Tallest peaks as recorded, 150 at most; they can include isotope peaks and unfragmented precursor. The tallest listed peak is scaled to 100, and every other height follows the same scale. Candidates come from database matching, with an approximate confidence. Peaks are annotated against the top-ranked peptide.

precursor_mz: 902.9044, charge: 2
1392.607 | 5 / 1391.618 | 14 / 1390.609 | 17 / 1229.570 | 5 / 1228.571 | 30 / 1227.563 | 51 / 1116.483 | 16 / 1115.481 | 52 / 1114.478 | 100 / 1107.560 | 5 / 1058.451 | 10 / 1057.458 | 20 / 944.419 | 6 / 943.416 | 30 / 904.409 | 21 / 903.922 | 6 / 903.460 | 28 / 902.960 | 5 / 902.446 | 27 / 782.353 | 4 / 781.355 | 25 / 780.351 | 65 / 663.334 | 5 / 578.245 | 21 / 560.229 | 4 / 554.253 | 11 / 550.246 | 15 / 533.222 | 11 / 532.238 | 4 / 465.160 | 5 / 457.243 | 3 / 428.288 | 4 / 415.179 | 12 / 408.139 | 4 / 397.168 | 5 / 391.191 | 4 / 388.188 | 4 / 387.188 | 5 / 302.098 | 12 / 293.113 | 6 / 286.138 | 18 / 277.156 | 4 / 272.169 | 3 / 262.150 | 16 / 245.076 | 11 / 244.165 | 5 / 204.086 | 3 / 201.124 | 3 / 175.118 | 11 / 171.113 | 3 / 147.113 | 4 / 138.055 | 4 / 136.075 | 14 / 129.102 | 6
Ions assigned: 136.08 imm Y; 171.11 b(2); 175.12 y(1); 245.08 internal-DE; 262.15 y(2); 277.16 internal-YL; 286.14 b(3); 293.11 internal-EY; 302.10 internal-GDE; 387.19 a(4); 391.19 y(3); 397.17 b(4)-H2O; 408.14 internal-DEY; 415.18 b(4); 465.16 internal-GDEY; 550.25 a(5); 554.25 y(4); 560.23 b(5)-H2O; 578.25 b(5); 780.35 y(6); 781.36 y(6) 13C; 782.35 y(6) 13C2; 943.42 y(7); 944.42 y(7) 13C; 1057.46 y(8); 1114.48 y(9); 1115.48 y(9) 13C; 1116.48 y(9) 13C2; 1227.56 y(10); 1228.57 y(10) 13C; 1229.57 y(10) 13C2; 1390.61 y(11); 1391.62 y(11) 13C
Candidate sequences:
- LGDEYLGNYPEYESR (confident, 99%)
Calculated mass: 1803.7952 Da
Mass error: -0.5 ppm
Bonds covered: 12 of 14
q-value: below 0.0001
Taxon: Nasonia vitripennis
Measured neutral mass: 1803.794 Da

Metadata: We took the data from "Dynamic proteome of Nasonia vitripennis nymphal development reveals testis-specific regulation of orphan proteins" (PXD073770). The sample was sourced from Nasonia vitripennis. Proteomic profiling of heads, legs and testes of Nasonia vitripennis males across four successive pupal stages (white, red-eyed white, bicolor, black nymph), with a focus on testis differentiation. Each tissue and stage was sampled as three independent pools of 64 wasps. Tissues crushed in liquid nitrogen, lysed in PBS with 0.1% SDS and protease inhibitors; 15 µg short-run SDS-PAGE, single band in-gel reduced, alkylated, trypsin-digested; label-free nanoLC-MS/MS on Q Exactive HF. Digestion: trypsin. Acquired on Q Exactive HF.